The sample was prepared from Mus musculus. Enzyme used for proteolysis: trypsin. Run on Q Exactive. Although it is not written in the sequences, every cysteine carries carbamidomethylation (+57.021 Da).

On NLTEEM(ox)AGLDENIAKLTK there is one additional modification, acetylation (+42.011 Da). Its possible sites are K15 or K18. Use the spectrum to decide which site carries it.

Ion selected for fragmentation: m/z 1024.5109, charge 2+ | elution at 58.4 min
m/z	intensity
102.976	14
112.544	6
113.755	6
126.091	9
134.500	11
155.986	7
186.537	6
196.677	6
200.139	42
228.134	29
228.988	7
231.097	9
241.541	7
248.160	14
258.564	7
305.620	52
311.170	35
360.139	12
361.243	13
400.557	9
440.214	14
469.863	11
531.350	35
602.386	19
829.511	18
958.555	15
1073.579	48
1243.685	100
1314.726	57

The modified residue is K15: NLTEEM(ox)AGLDENIAK(ac)LTK. Localization to K15 is in line with y2 at 248.160 and y3 at 361.243; localization to K18 is not.

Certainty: confident, 99%
Fragment ions: 248.160 y2, 361.243 y3, 531.350 y4, 602.386 y5, 829.511 y7, 958.555 y8, 1073.579 y9, 1243.685 y11, 1314.726 y12, 228.134 b2, 311.170 b3-H2O, 440.214 b4-H2O, 200.139 a2, 231.097 int TE, 360.139 int TEE, 126.091 immonium K(ac)-NH3